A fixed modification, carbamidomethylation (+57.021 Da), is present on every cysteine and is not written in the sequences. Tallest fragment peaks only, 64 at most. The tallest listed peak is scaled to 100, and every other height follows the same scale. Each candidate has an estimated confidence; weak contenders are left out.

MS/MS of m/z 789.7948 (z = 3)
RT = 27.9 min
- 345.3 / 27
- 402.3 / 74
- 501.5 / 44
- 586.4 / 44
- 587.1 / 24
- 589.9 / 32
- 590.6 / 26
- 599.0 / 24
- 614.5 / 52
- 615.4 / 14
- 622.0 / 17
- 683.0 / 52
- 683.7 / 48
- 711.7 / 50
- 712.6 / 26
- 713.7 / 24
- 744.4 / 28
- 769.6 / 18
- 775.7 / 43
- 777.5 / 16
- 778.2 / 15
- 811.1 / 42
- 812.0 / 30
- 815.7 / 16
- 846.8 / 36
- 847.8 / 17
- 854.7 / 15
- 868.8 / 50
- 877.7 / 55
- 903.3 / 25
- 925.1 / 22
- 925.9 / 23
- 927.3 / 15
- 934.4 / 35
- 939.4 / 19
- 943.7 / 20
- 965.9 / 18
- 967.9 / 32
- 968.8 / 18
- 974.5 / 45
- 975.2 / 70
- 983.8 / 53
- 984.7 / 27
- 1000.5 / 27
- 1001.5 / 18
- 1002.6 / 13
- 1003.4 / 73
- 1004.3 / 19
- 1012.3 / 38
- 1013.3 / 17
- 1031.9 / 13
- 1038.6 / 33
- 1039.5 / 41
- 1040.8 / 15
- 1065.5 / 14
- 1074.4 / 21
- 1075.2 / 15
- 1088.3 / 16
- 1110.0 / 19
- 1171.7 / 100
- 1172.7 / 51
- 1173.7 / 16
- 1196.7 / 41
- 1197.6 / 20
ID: LIDKASLLGLTAPEMTVLVGGLR
P(correct): 0.99
Monoisotopic mass: 2366.3607 Da
Bond coverage: 9 of 22
Precursor neutral mass: 2366.363 Da
Order not fixed by the main ion series: L1-L8, G9-T11, P13-M15, T16-V17, L22-R23
Explained peaks:
- y3, 345.3
- y4, 402.3
- y5, 501.5
- y6, 614.5
- y11, 1171.7
- y11^2+, 586.4
- y12^2+, 622.0
- b8, 854.7
- b12, 1196.7
- b12^2+, 599.0
- b15^2+, 777.5
- b17^2+, 877.7
- b18^2+, 934.4
- b19^2+, 983.8
- b20^2+, 1012.3
- b21^2+, 1040.8
- b18-H2O^2+, 925.1
- b21-H2O^2+, 1031.9
- b22-H2O^2+, 1088.3
- y6 isotope, 615.4
- y11 isotope, 1172.7
- b12 isotope, 1197.6

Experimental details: Digestion protease: trypsin. Instrument used: LTQ Orbitrap. Fragment tolerance: 0.5 m/z.